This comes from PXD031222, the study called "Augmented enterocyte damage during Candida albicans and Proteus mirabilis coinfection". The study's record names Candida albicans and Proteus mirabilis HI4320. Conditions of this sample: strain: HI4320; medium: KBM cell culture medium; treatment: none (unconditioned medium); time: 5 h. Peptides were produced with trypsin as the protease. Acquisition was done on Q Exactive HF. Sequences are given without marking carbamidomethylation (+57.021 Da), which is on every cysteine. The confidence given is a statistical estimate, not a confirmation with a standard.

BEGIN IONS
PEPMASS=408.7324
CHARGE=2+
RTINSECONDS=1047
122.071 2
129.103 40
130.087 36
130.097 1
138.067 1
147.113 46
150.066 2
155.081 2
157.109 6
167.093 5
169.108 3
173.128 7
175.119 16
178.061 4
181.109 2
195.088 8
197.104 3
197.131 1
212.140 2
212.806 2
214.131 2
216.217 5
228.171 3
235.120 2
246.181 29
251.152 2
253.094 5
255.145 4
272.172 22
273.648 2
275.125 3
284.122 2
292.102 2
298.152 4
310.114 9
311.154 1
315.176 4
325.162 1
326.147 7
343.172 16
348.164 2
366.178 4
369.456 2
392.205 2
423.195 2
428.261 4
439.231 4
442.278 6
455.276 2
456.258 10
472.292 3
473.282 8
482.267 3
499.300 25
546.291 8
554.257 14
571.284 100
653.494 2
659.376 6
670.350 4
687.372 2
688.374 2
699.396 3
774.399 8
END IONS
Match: RGEIDVK
Confidence: 99%
Alternative assignments: none
Mods: none | Calculated monoisotopic mass: 815.4501 Da | Share of listed intensity explained: 60% | Bond coverage: 5 of 6 | Source protein: Pyruvate dehydrogenase E1 component (aceE, B4F0Y8) | Protein positions: 861-867 | Order not fixed by the main ion series: R1-G2
Fragment annotation:
y1-H2O: 129.103
y1-NH3: 130.087
y1: 147.113
b2-NH3: 197.104
b2: 214.131
y2-H2O: 228.171
y2: 246.181
a3: 315.176
b3-H2O: 325.162
b3-NH3: 326.147
b3: 343.172
a4: 428.261
b4-NH3: 439.231
b4: 456.258
b5-NH3: 554.257
b5: 571.284
b6: 670.350